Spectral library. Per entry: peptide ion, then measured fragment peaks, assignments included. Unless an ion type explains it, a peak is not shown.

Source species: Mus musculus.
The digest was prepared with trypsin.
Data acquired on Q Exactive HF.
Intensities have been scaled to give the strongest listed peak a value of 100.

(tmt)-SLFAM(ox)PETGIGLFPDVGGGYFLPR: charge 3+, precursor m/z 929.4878
(120.0812,60) (Imm-F)
(136.0759,9) (Imm-Y)
(143.1181,10) (int. GI-CO)
(171.1131,8) (int. GI)
(175.1192,16) (y1)
(185.0924,13) (int. PD-CO)
(199.1081,15) (int. PE-CO)
(213.0874,43) (int. PD)
(227.1030,28) (int. PE)
(228.1346,13) (int. GIG)
(230.1705,61) (intact tag)
(255.1454,16) (y2-NH3)
(272.1724,26) (y2)
(310.1399,24) (int. PET-H2O)
(312.1557,10) (int. PDV)
(317.2025,14) (b1)
(328.1503,15) (int. PET)
(385.1721,10) (int. PETG)
(385.2565,8) (y3)
(430.2867,24) (b2)
(549.3619,12) (a3)
(555.2781,9) (int. PETGIG)
(577.3555,43) (b3)
(648.3929,95) (b4)
(731.4305,45) (b5-CH4SO)
(795.4286,100) (b5)
(809.4332,8) (y7)
(866.4534,28) (y8)
(957.5264,7) (b7-CH4SO)
(965.5223,46) (y9)
(1080.5469,11) (y10)
(1177.6024,48) (y11)
(1324.6730,7) (y12)
(1325.6735,8) (y12 iso1)
P(correct): 0.99

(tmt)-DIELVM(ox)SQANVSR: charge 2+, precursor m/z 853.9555
(101.0715,9) (Imm-Q)
(112.0874,11) (Imm-R-NH3)
(158.0927,15) (y1-NH3)
(175.1192,47) (y1)
(216.0984,10) (int. SQ)
(230.1705,100) (intact tag)
(245.1245,13) (y2-NH3)
(262.1513,9) (y2)
(345.1975,94) (b1)
(430.2864,23) (a2)
(458.2375,6) (y4-NH3)
(458.2823,26) (b2)
(475.2636,5) (y4)
(546.3016,6) (y5)
(559.3304,17) (a3)
(587.3250,89) (b3)
(672.4144,15) (a4)
(674.3601,15) (y6)
(700.4091,64) (b4)
(744.3612,5) (y7-NH3)
(761.3907,19) (y7)
(771.4828,33) (a5)
(799.4785,41) (b5)
(821.9536,41) (parent-CH4SO^2+)
(822.4549,57) (parent-CH4SO^2+ iso1)
(844.4287,24) (y8-CH4SO)
(882.5154,10) (b6-CH4SO)
(943.4976,17) (y9-CH4SO)
(1056.5823,18) (y10-CH4SO)
(1185.6241,13) (y11-CH4SO)
(1298.7104,20) (y12-CH4SO)
P(correct): 0.99

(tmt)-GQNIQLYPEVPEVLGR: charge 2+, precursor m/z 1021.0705
(101.0715,7) (Imm-Q)
(112.0875,7) (Imm-R-NH3)
(136.0761,17) (Imm-Y)
(158.0927,10) (y1-NH3)
(175.1192,31) (y1)
(199.1078,12) (int. PE-CO)
(215.1140,8) (y2-NH3)
(227.1029,62) (int. PE)
(230.1704,92) (intact tag)
(232.1403,9) (y2)
(242.1498,6) (int. IQ)
(259.1967,6) (a1)
(287.1920,26) (b1)
(326.1712,63) (int. PEV)
(328.1983,8) (y3-NH3)
(345.2247,11) (y3)
(356.1932,6) (int. QNI)
(387.2557,25) (a2)
(390.1667,7) (int. YPE)
(415.2508,34) (b2)
(439.2559,13) (int. PEVL)
(444.2932,32) (y4)
(501.2993,28) (a3)
(529.2941,92) (b3)
(552.2699,6) (int. PEVPE)
(614.3832,50) (a4)
(642.3782,46) (b4)
(653.3619,14) (y6-NH3)
(670.3896,43) (y6)
(742.4422,20) (a5)
(753.4125,7) (b5-NH3)
(769.4576,42) (y7)
(770.4374,100) (b5)
(855.5264,15) (a6)
(866.4979,5) (b6-NH3)
(883.5213,57) (b6)
(995.5539,57) (y9)
(1018.5880,12) (a7)
(1046.5851,35) (b7)
(1158.6182,26) (y10)
(1271.7021,20) (y11)
(1382.7397,12) (y12-NH3)
(1399.7611,12) (y12)
P(correct): 0.99